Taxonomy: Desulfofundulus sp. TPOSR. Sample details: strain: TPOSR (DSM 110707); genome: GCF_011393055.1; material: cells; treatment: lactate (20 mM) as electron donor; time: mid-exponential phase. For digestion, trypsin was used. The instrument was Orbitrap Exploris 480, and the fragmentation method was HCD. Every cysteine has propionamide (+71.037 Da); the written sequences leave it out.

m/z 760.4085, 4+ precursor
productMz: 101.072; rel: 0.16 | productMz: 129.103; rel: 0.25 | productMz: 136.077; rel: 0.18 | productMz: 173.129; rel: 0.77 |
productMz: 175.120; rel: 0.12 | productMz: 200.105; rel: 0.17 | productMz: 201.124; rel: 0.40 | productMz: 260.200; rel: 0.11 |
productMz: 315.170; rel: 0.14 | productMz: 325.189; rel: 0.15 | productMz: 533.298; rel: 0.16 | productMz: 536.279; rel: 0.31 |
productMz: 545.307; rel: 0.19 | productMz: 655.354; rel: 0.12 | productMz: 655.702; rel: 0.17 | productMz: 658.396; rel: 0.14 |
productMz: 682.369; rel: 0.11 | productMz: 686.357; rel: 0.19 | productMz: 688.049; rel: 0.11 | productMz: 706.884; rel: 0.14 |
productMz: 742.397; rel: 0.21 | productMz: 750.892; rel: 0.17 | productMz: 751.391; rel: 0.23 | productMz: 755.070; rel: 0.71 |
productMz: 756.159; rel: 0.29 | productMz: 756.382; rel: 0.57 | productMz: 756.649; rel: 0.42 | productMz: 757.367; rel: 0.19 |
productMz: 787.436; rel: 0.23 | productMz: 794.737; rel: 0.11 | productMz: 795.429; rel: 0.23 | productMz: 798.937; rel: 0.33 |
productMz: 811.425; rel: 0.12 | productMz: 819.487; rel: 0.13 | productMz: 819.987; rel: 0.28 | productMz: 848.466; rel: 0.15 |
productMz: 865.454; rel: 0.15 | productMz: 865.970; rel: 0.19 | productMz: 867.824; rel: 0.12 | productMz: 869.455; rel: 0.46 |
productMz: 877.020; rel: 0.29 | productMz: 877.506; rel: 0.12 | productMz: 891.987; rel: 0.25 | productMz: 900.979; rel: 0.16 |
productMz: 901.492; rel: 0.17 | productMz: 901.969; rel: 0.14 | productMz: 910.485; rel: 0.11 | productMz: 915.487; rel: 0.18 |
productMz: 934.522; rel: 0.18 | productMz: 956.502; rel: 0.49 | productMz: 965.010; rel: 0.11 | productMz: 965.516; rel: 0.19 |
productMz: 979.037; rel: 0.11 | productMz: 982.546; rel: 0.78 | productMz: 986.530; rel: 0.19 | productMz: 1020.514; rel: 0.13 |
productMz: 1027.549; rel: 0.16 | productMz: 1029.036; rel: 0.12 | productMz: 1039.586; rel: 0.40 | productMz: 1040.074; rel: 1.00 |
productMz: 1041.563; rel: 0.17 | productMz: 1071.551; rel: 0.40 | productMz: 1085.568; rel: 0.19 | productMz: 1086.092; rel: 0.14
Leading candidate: AREEAQAIIQQATKAGEEKAQEIVEAAR
Est. probability: 0.90
Competing matches: none
Calculated monoisotopic mass: 3037.5792 Da; Mass error: +8.4 ppm; Matched intensity: 37%; From protein: ATP synthase subunit b (atpF, A0A1M6HP03); Position in protein: 71-98; Order not shown by the fragments: A1-A7, T13-K14, A15-K19, V24-A27
Labelled peaks:
101.072 imm Q
175.120 y1
545.307 y5
655.354 b12 2+
658.396 y6
686.357 y19 3+
750.892 y14 2+
751.391 b21 3+
756.159 precursor-NH3 4+
756.382 b7
787.436 y7
865.454 y16 2+
869.455 b8
891.987 y17-H2O 2+
900.979 y17 2+
915.487 y8
956.502 y18-NH3 2+
965.010 y18 2+
965.516 b9-NH3
982.546 b9
986.530 y9
1020.514 y19-NH3 2+
1029.036 y19 2+
1085.568 y20 2+